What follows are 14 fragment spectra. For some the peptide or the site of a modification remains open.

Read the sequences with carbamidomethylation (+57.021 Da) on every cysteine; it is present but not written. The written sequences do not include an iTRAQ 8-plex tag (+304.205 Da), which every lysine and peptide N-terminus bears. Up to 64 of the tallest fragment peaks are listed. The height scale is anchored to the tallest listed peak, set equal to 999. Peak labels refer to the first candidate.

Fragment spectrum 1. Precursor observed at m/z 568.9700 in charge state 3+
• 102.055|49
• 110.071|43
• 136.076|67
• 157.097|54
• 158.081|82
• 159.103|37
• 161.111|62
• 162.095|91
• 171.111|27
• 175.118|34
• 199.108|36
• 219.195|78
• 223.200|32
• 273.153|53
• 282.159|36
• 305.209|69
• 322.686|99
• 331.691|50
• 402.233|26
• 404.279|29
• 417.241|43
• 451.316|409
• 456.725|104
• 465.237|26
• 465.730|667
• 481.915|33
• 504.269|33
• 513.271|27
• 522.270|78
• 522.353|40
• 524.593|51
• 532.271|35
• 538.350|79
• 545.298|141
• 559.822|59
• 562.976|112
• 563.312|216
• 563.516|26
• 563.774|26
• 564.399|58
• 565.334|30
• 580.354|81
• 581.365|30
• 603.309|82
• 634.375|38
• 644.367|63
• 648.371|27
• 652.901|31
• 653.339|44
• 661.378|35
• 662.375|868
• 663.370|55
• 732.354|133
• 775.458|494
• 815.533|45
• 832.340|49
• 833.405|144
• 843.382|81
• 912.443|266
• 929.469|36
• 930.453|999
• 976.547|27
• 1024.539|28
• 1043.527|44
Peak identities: 175.12 y1 +R, 417.24 y3 +IE, 532.27 y4 +D, 603.31 y5 +A, 732.35 y6 +Q(deam), 833.41 y7 +T, 930.45 y8 +P, 465.73 y8²⁺, 1043.53 y9 +L, 522.27 y9²⁺, 563.31 b3 +NGS, 662.38 b4 +V, 775.46 b5 +L, 912.44 y8-H2O, 456.73 y8-H2O²⁺, 513.27 y9-H2O²⁺, 545.30 b3-H2O, 644.37 b4-H2O, 562.98 precursor-H2O³⁺, 171.11 int. PT-CO, 199.11 int. PT, 102.06 imm(E), 305.21 cleaved tag
Best match: NGSVLPTQ(deam)ADIER
Reliability: 99%
PTMs: deamidation on Q8; Bonds covered: 9 of 12; Measured neutral mass: 1703.888 Da; Order taken from the database: N1-S3, I11-E12

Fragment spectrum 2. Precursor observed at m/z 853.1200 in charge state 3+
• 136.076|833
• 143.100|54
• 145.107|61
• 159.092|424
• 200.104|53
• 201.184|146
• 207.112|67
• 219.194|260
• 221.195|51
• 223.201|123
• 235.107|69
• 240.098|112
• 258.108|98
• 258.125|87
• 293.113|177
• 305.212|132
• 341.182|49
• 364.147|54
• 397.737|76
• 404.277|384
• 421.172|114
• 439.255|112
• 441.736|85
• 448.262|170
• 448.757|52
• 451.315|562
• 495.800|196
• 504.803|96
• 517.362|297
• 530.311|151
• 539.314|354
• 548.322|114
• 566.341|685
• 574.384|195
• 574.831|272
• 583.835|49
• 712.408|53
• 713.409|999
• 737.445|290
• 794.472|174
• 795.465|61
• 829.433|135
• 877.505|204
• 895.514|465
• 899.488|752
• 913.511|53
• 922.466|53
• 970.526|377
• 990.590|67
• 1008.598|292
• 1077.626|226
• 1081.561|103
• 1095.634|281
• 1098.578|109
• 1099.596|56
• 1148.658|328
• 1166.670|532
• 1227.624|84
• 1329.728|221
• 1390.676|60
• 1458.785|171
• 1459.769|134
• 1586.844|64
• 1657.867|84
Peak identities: 451.32 y1 +K, 566.34 y2 +D, 713.41 y3 +F, 899.49 y4 +W, 970.53 y5 +A, 1098.58 y6 +Q, 1227.62 y7 +E, 1390.68 y8 +Y, 404.28 b1 +V, 517.36 b2 +L, 574.38 b3 +G, 737.45 b4 +Y, 794.47 b5 +G, 895.51 b6 +T, 1008.60 b7 +L, 1095.63 b8 +S, 1166.67 b9 +A, 1329.73 b10 +Y, 1657.87 b13 +EQA, 441.74 y4-NH3²⁺, 1081.56 y6-NH3, 877.51 b6-H2O, 990.59 b7-H2O, 1077.63 b8-H2O, 1148.66 b9-H2O, 200.10 int. QA, 207.11 int. AY-CO, 235.11 int. AY, 240.10 int. EQ-H2O, 258.11 int. EQ, 293.11 int. YE, 364.15 int. AYE, 421.17 int. YEQ, 136.08 imm(Y), 159.09 imm(W), 305.21 cleaved tag
Best match: VLGYGTLSAYEQAWFDK as its M+1 isotope
Reliability: 99%
PTMs: only the fixed ones; Bonds covered: 16 of 16; Measured neutral mass: 2556.338 Da (M+1 peak); Order taken from the database: none

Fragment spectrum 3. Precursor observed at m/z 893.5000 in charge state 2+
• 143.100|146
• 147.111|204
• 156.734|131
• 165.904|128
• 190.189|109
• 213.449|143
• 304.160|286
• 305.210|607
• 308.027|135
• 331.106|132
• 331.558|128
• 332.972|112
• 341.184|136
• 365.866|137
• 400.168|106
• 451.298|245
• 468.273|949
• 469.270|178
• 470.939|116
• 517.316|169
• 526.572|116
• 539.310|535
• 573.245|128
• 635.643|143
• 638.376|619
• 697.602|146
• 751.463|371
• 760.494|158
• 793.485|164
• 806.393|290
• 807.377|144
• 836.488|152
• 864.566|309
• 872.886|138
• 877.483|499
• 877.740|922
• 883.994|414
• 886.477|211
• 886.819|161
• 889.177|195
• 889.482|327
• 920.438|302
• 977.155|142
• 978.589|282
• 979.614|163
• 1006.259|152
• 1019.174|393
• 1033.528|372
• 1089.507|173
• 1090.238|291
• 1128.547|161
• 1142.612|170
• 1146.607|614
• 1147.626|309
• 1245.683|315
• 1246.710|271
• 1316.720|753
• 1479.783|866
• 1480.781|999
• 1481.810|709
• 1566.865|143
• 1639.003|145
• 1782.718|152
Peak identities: 304.16 y2 +ER, 806.39 y6, 920.44 y7 +N, 1033.53 y8 +L, 1146.61 y9 +I, 1245.68 y10 +V, 1316.72 y11 +A, 468.27 b1 +Y, 539.31 b2 +A, 638.38 b3 +V, 751.46 b4 +I, 978.59 b6 +LN, 305.21 cleaved tag
Best match: YAVILNPLYEER as its M+2 isotope
Reliability: 99%
PTMs: only the fixed ones; Bonds covered: 7 of 11; Measured neutral mass: 1784.985 Da (M+2 peak); Order taken from the database: P7-E10, E11-R12

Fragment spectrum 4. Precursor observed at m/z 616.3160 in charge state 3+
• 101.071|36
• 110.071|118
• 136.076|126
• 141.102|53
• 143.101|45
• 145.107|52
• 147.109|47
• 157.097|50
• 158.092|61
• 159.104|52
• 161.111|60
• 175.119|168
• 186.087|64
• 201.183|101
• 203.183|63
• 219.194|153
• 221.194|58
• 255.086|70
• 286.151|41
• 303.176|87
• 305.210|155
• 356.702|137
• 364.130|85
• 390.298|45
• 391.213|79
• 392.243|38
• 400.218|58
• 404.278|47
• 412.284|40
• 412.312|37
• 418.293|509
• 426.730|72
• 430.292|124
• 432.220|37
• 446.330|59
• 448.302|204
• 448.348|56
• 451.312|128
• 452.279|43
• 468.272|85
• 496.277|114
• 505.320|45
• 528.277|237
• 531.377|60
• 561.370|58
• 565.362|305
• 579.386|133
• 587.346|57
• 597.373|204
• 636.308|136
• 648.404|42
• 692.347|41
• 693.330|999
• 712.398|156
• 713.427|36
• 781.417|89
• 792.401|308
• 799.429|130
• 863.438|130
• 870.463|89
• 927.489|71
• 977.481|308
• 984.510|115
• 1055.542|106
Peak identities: 175.12 y1 +R, 303.18 y2 +Q, 432.22 y3 +Q(deam), 636.31 y5 +GF, 693.33 y6 +G, 792.40 y7 +V, 863.44 y8 +A, 977.48 y9 +N, 418.29 b1 +I, 565.36 b2 +F, 712.40 b3 +M(ox), 799.43 b4 +S, 870.46 b5 +A, 984.51 b6 +N, 1055.54 b7 +A, 158.09 y1-NH3, 286.15 y2-NH3, 648.40 b3-CH4SO, 781.42 b4-H2O, 390.30 a1, 157.10 int. VG, 186.09 int. AN, 101.07 imm(Q), 305.21 cleaved tag
Best match: IFM(ox)SANAVGGFQ(deam)QR
Reliability: 98%
PTMs: oxidation on M3 and deamidation on Q12; Bonds covered: 12 of 13; Measured neutral mass: 1845.926 Da; Order taken from the database: G10-F11

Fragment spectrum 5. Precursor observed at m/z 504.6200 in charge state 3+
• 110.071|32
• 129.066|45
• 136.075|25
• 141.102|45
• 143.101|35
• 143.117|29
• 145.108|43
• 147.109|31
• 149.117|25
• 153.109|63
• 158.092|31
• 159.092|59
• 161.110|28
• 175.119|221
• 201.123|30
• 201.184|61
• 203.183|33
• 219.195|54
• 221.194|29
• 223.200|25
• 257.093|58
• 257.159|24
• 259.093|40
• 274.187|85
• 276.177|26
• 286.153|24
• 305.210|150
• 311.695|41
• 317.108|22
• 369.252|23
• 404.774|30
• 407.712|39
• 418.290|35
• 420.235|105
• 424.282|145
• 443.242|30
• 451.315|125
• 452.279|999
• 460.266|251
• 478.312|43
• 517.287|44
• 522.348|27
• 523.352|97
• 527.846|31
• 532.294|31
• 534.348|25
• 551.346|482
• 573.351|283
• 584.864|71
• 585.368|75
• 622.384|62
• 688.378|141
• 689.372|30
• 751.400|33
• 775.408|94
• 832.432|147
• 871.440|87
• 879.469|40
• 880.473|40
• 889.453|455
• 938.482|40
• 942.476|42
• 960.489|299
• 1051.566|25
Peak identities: 175.12 y1 +R, 274.19 y2 +V, 460.27 y3 +W, 573.35 y4 +L, 688.38 y5 +D, 775.41 y6 +S, 832.43 y7 +G, 889.45 y8 +G, 960.49 y9 +A, 452.28 b1 +F, 551.35 b2 +V, 622.38 b3 +A, 938.48 b7, 1051.57 b8 +L, 158.09 y1-NH3, 257.16 y2-NH3, 443.24 y3-NH3, 407.71 y7-H2O²⁺, 871.44 y8-H2O, 942.48 y9-H2O, 424.28 a1, 523.35 a2, 129.07 int. AG, 286.15 int. WV, 317.11 int. GGSD, 159.09 imm(W), 305.21 cleaved tag
Best match: FVAGGSDLWVR as its M+1 isotope
Reliability: 99%
PTMs: only the fixed ones; Bonds covered: 10 of 10; Measured neutral mass: 1510.838 Da (M+1 peak); Order taken from the database: none

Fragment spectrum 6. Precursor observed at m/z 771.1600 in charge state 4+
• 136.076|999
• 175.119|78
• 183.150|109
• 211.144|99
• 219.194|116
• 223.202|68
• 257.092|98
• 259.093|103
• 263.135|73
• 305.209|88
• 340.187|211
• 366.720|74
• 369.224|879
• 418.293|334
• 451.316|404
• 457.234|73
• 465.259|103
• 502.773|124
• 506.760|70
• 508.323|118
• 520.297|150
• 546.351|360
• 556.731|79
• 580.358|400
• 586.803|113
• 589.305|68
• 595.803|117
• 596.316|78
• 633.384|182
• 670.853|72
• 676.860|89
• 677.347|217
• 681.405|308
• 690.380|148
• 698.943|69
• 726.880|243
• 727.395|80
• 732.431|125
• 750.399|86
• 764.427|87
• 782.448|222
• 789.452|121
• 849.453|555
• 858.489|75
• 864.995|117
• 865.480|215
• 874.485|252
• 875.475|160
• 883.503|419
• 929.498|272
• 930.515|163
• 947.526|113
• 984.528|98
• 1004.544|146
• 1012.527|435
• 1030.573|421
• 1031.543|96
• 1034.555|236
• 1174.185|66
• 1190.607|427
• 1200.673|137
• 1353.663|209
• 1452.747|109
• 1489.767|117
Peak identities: 175.12 y1 +R, 369.22 y3 +PP, 874.49 y8, 670.85 y12²⁺, 727.40 y13²⁺ +I, 865.48 y15²⁺ +YL, 690.38 y18³⁺ +PIE, 520.30 b3 +GSA, 633.38 b4 +I, 849.45 b6 +TD, 1012.53 b7 +Y, 984.53 a7, 340.19 int. PIE, 136.08 imm(Y)
Best match: GSAITDYPIEYLILQ(deam)SHPPVPDPPR as its M+1 isotope
Reliability: 50%
Lower-ranked matches: GSAITDYPIEYLILQSHPPVPDPPR as its M+2 isotope, probability 15%; anything else, probability 35%
Measured neutral mass: 3080.611 Da (M+1 peak)

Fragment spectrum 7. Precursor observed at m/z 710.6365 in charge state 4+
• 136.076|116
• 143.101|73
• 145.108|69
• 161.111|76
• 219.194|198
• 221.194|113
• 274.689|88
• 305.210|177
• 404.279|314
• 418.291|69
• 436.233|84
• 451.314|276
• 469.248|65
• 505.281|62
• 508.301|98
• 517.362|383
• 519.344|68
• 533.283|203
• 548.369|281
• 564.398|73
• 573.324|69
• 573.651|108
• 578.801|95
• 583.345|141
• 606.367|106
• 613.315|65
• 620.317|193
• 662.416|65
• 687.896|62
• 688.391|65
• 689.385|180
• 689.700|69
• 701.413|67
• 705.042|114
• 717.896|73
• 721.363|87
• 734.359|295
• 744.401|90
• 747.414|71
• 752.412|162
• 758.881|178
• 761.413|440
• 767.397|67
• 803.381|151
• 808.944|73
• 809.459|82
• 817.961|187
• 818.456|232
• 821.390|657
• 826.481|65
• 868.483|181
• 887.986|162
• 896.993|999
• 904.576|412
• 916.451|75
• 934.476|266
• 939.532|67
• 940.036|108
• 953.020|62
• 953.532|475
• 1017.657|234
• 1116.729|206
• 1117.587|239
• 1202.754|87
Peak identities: 436.23 y3 +NFR, 533.28 y4 +P, 620.32 y5 +S, 734.36 y6 +N, 821.39 y7 +S, 934.48 y8 +I, 583.35 b4²⁺, 689.39 b6²⁺ +PN(deam), 717.90 b7²⁺ +G, 761.41 b8²⁺ +S, 817.96 b9²⁺ +I, 868.48 b10²⁺ +T, 896.99 b11²⁺ +G, 953.53 b12²⁺ +I, 803.38 y7-H2O, 916.45 y8-H2O, 752.41 b8-H2O²⁺, 808.94 b9-H2O²⁺, 809.46 b9-NH3²⁺, 887.99 b11-H2O²⁺, 305.21 cleaved tag, 818.46 b9²⁺ isotope
Best match: WKQNPN(deam)GSITGIISNSPNFR
Reliability: 90%
PTMs: deamidation on N6; Bonds covered: 13 of 19; Measured neutral mass: 2838.517 Da; Order taken from the database: W1-N4, P5-N6, N18-R20

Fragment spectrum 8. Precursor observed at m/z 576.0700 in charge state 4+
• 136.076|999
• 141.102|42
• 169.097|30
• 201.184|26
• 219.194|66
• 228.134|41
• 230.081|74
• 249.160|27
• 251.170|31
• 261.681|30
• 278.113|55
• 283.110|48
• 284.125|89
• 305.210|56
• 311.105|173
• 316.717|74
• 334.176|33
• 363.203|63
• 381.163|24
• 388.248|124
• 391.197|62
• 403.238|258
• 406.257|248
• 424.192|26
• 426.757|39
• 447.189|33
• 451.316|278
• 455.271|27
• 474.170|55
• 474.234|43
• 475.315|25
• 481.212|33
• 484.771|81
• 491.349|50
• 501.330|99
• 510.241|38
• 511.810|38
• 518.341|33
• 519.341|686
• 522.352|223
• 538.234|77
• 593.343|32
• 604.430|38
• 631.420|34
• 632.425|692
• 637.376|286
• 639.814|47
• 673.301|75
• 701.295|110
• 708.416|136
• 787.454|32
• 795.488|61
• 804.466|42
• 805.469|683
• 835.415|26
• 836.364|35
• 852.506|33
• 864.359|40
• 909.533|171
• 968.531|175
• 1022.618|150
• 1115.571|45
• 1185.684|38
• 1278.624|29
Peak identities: 451.32 y1 +K, 522.35 y2 +A, 261.68 y2²⁺, 637.38 y3 +D, 708.42 y4 +A, 805.47 y5 +P, 403.24 y5²⁺, 968.53 y6 +Y, 484.77 y6²⁺, 1115.57 y7 +M(ox), 1278.62 y8 +Y, 639.81 y8²⁺, 406.26 b1 +T, 519.34 b2 +I, 632.43 b3 +L, 795.49 b4 +Y, 852.51 b5 +G, 909.53 b6 +G, 1022.62 b7 +I, 1185.68 b8 +Y, 787.45 y5-H2O, 501.33 b2-H2O, 491.35 a2, 604.43 a3, 141.10 int. PA-CO, 169.10 int. PA, 228.13 int. GGI, 278.11 int. YGG, 283.11 int. YM(ox)-CO, 284.13 int. PAD, 311.11 int. YM(ox), 334.18 int. LYG, 391.20 int. LYGG, 474.17 int. YM(ox)Y, 481.21 int. GIYM(ox), 136.08 imm(Y), 305.21 cleaved tag
Best match: TILYGGIYM(ox)YPADAK as its M+1 isotope
Reliability: 99%
PTMs: oxidation on M9; Bonds covered: 14 of 14; Measured neutral mass: 2300.251 Da (M+1 peak); Order taken from the database: none

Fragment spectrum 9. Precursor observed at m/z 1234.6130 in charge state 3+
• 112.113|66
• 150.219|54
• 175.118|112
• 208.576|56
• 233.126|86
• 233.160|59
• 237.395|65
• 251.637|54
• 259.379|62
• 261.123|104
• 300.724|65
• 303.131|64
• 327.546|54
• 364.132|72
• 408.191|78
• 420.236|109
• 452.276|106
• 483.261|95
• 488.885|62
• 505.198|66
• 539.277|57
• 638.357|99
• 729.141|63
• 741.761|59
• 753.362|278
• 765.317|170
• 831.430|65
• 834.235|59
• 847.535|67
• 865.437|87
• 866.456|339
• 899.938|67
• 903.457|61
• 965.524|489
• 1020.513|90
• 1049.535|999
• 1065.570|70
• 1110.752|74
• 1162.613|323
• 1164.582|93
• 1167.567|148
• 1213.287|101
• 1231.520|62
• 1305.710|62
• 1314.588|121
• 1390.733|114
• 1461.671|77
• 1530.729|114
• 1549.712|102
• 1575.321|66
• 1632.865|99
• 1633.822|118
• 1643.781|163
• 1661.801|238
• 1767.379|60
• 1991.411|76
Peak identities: 175.12 y1 +R, 865.44 y7, 1049.54 y9 +PS, 1162.61 y10 +L, 1390.73 y12 +DI, 1632.87 y14 +NQ, 1020.51 y17²⁺ +PYF, 420.24 b1 +D, 638.36 b3 +AF, 753.36 b4 +D, 866.46 b5 +L, 965.52 b6 +V, 1167.57 b8 +SD, 1461.67 b10 +M(ox)F, 1661.80 b12 +SI, 1530.73 b11-H2O, 1643.78 b12-H2O, 233.13 int. PY-CO, 261.12 int. PY, 303.13 int. SQS, 408.19 int. PYF, 765.32 int. PYFNQD
Best match: DAFDLVSDM(ox)FSIPYFNQDILPSQSNTFLR as its M+1 isotope
Reliability: 90%
Lower-ranked matches: DAFDLVSDM(ox)FSIPYFN(deam)QDILPSQSNTFLR, probability 5%
PTMs: oxidation on M9; Bonds covered: 14 of 28; Measured neutral mass: 3700.817 Da (M+1 peak); Order taken from the database: A2-F3, S7-D8, M9-F10, S11-I12, P13-F15, N16-Q17, D18-I19, P21-S22, Q23-L28

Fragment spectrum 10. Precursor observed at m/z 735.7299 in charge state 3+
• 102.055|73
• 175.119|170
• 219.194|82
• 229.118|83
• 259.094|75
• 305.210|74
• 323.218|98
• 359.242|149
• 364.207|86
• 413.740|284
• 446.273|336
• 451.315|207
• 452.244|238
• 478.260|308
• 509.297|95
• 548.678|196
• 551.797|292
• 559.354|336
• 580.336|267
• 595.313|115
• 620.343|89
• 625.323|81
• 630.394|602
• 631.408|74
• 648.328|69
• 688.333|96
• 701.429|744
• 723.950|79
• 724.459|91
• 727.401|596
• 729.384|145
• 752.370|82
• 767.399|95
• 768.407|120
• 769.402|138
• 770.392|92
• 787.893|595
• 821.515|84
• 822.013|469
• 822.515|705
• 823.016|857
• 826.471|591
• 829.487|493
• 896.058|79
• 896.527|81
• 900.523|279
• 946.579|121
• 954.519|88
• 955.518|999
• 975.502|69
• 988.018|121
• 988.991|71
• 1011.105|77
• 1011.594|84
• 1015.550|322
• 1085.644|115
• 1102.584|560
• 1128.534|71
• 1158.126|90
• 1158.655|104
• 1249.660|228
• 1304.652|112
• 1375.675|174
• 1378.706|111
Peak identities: 175.12 y1 +R, 359.24 y3 +AI, 446.27 y4 +S, 559.35 y5 +L, 630.39 y6 +A, 701.43 y7 +A, 829.49 y8 +Q, 900.52 y9 +A, 1015.55 y10 +D, 551.80 y11²⁺ +S, 1249.66 y12 +F, 625.32 y12²⁺, 1378.71 y13 +E, 509.30 b2 +GF, 580.34 b3 +A, 727.40 b4 +F, 826.47 b5 +V, 955.52 b6 +E, 1102.58 b7 +F, 1304.65 b9 +SD, 1375.68 b10 +A, 729.38 precursor-H2O³⁺, 229.12 int. VE, 102.06 imm(E), 305.21 cleaved tag
Best match: GFAFVEFSDAQAALSAIR as its M+1 isotope
Reliability: 99%
PTMs: only the fixed ones; Bonds covered: 15 of 17; Measured neutral mass: 2204.168 Da (M+1 peak); Order taken from the database: G1-F2, A16-I17

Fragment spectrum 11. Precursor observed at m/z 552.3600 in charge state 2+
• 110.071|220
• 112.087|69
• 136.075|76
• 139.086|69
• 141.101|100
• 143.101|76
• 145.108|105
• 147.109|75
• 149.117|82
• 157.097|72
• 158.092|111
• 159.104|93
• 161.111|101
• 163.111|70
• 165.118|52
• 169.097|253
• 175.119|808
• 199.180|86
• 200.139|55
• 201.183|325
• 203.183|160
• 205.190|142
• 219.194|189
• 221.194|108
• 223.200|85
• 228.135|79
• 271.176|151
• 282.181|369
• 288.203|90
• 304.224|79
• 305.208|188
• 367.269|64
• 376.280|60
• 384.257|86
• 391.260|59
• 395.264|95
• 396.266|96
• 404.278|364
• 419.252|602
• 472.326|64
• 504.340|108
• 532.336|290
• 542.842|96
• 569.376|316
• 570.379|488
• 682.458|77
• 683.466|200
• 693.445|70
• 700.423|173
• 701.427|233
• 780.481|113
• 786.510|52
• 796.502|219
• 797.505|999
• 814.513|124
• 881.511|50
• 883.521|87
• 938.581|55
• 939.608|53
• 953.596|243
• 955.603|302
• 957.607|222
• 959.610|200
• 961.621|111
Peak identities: 175.12 y1 +R, 288.20 y2 +I, 472.33 y4 +AL, 569.38 y5 +P, 682.46 y6 +L, 419.25 b1 +N, 532.34 b2 +L, 700.42 b4 +PA, 158.09 y1-NH3, 271.18 y2-NH3, 384.26 y3-NH3, 796.50 b5-NH3, 391.26 a1, 504.34 a2, 282.18 int. LPA, 395.26 int. LPAL, 112.09 imm(R-NH3), 570.38 y5 isotope, 683.47 y6 isotope, 701.43 b4 isotope, 797.51 b5-NH3 isotope
Best match: NLPALIR as its M+3 isotope
Reliability: 99%
PTMs: only the fixed ones; Bonds covered: 6 of 6; Measured neutral mass: 1102.705 Da (M+3 peak); Order taken from the database: none

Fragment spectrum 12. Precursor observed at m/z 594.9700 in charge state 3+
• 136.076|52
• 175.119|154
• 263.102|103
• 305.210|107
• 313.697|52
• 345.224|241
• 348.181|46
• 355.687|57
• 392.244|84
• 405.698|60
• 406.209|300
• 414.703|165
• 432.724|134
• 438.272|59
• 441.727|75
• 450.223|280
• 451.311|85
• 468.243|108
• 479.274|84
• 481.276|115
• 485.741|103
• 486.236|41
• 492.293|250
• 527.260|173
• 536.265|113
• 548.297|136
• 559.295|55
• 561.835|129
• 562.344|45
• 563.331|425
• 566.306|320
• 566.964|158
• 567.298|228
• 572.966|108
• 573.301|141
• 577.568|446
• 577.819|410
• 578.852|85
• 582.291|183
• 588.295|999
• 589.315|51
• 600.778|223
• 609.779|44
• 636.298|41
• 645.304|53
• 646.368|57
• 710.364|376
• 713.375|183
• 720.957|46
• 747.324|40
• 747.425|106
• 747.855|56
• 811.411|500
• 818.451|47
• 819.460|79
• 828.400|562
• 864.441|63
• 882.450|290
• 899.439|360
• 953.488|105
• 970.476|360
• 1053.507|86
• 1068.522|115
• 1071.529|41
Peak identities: 175.12 y1 +R, 345.22 y3 +GI, 492.29 y4 +F, 563.33 y5 +A, 710.36 y6 +M(ox), 355.69 y6²⁺, 811.41 y7 +T, 406.21 y7²⁺, 882.45 y8 +A, 441.73 y8²⁺, 953.49 y9 +A, 1068.52 y10 +D, 392.24 b1 +S, 479.27 b2 +S, 566.31 b3 +S, 713.38 b4 +F, 828.40 b5 +D, 899.44 b6 +A, 970.48 b7 +A, 1071.53 b8 +T, 646.37 y6-CH4SO, 818.45 y8-CH4SO, 864.44 y8-H2O, 432.72 y8-H2O²⁺, 468.24 y9-H2O²⁺, 548.30 b3-H2O, 1053.51 b8-H2O, 572.97 precursor-CH4SO³⁺, 588.30 precursor-H2O³⁺, 263.10 int. FD, 305.21 cleaved tag, 573.30 precursor-CH4SO³⁺ isotope, 819.46 y8-CH4SO isotope
Best match: SSSFDAATM(ox)AFGIR as its M+2 isotope
Reliability: 99%
PTMs: oxidation on M9; Bonds covered: 12 of 13; Measured neutral mass: 1781.888 Da (M+2 peak); Order taken from the database: G12-I13

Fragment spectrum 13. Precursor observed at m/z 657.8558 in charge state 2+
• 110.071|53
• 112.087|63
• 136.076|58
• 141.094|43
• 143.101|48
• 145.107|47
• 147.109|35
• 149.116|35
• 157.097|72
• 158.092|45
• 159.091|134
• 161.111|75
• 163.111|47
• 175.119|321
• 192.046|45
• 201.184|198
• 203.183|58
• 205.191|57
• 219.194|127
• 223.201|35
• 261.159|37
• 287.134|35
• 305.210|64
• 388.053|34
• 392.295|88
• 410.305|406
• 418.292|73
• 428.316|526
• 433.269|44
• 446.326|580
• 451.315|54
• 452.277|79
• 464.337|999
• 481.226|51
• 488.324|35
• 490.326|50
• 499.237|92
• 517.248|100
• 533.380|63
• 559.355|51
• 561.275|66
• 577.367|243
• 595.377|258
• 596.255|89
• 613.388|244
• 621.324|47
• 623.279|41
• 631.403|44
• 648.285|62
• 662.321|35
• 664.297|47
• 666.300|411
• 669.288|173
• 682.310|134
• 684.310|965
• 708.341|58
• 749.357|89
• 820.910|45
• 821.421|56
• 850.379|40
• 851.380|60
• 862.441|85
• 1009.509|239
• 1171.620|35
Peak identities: 175.12 y1 +R, 561.28 y4 +AWE, 662.32 y5 +T, 749.36 y6 +S, 862.44 y7 +L, 452.28 b1 +F, 158.09 y1-NH3, 287.13 y2-NH3, 112.09 imm(R-NH3), 159.09 imm(W), 305.21 cleaved tag
Best match: FLSTAWER as its M+1 isotope
Reliability: 85%
Lower-ranked matches: anything else, probability 15%
PTMs: only the fixed ones; Bonds covered: 5 of 7; Measured neutral mass: 1313.697 Da (M+1 peak); Order taken from the database: A5-E7

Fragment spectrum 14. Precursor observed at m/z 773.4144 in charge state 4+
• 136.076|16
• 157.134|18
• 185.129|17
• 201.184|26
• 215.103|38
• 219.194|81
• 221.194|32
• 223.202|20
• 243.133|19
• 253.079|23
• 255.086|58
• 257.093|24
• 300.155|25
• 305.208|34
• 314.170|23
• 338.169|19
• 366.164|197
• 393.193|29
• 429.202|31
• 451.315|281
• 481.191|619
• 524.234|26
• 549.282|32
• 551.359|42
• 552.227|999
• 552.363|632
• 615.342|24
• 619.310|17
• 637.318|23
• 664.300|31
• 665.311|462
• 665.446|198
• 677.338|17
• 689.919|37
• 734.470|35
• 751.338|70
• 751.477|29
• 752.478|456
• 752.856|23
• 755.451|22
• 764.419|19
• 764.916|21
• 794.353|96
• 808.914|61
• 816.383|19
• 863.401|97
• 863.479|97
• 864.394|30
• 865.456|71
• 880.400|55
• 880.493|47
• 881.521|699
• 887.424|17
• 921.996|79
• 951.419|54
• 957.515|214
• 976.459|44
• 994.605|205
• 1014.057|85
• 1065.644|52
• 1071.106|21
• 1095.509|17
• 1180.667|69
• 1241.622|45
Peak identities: 393.19 y3 +AM(ox)R, 549.28 y5 +GV, 664.30 y6 +D, 751.34 y7 +S, 951.42 y9 +AE, 808.91 b12²⁺, 865.46 b13²⁺ +L, 922.00 b14²⁺ +L, 957.52 b15²⁺ +A, 1014.06 b16²⁺ +L, 816.38 y8-CH4SO, 887.42 y9-CH4SO
Best match: DLGQN(deam)FVGTEHILLALIAESDGVAM(ox)R
Reliability: 40%
Lower-ranked matches: DLGQ(deam)NFVGTEHILLALIAESDGVAM(ox)R, probability 30%; anything else, probability 30%
Measured neutral mass: 3089.628 Da

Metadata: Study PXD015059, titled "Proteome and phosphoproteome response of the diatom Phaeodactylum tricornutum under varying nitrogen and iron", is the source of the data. organism=Phaeodactylum tricornutum. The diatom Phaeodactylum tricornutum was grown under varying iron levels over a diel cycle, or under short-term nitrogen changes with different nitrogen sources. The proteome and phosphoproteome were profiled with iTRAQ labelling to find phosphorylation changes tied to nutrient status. The protein sample was treated with trypsin for digestion. Instrument | LTQ Orbitrap Velos.